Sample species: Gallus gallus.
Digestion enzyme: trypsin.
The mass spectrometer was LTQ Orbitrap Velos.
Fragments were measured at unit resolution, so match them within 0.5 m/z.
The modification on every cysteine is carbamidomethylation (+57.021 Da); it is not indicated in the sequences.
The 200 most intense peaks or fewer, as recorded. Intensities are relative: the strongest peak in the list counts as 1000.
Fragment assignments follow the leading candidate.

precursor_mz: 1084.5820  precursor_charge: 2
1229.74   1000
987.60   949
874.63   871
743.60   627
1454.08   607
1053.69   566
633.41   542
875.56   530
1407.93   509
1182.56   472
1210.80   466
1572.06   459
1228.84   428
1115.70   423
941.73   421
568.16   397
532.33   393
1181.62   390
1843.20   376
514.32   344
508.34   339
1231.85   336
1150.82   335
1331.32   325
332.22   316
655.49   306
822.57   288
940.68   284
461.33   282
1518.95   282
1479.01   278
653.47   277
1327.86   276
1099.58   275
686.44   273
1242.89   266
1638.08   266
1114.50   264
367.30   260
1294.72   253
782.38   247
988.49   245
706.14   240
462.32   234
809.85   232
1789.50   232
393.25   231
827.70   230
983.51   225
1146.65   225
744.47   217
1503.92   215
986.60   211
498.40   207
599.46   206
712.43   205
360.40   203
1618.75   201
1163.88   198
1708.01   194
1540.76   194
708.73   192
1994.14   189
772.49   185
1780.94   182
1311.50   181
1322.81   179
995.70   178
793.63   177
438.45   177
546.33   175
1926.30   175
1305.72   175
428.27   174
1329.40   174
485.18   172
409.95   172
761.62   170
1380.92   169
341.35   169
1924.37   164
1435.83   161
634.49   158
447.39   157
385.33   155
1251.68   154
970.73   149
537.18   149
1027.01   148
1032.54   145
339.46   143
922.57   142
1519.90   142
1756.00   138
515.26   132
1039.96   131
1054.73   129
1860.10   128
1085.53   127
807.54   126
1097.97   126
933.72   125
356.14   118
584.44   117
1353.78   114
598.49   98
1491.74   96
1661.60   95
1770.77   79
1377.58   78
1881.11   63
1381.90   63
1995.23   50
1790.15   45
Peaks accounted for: 360.40 y3, 461.33 y4, 532.33 y5, 633.41 y6, 634.49 y6 M+1, 712.43 b7, 761.62 y7, 874.63 y8, 875.56 y8 M+1, 922.57 b9-H2O, 940.68 b9, 970.73 y9-NH3 or y18-H2O 2+, 987.60 y9, 988.49 y9 M+1, 1053.69 b10, 1054.73 b10 M+1, 1115.70 y10, 1181.62 b11, 1228.84 y11, 1294.72 b12, 1327.86 y12, 1407.93 b13, 1518.95 b14-NH3, 1519.90 b14-NH3 M+1, 1572.06 y14, 1708.01 b16, 1770.77 y16-NH3, 1994.14 b19, 1995.23 b19 M+1
Peptide: IPVASEDEVLQLLQTATANR
Estimated probability: 99%
Alternatives: none found
Intensity explained: 33%; Source protein: Kinesin-like protein (KIFC1, A0A8V0XDP4); Protein positions: 492-511; Organism: Gallus gallus; Order not shown by the fragments: I1-E6, A18-N19